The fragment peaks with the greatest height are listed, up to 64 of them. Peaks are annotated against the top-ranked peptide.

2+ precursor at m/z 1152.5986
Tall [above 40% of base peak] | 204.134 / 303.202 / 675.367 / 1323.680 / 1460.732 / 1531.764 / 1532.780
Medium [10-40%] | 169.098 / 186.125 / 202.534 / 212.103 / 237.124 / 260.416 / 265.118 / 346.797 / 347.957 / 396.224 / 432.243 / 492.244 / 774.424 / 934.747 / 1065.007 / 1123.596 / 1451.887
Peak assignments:
ion	m/z
int. PA	169.098
y2-H2O	186.125
y2	204.134
int. NP	212.103
a2	237.124
b2	265.118
y3	303.202
int. INPA	396.224
y4	432.243
b4	492.244
y7	675.367
y8	774.424
y13	1323.680
y14	1460.732
y15	1531.764
y15 M+1	1532.780
Top hit: YTINPAIAHGISEYVGSVEVGK (0.90)
Modified residues: none
Chemical formula: C104H162N26O33
Precursor error: +1.3 ppm
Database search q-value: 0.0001
Source protein: Urease subunit beta (ureB, P69996)
Protein positions: 409-430
Measured neutral mass: 2303.183 Da

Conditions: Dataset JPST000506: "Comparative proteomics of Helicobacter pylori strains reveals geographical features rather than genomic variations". Sample conditions: organism: Helicobacter pylori. Proteolytic enzyme: trypsin.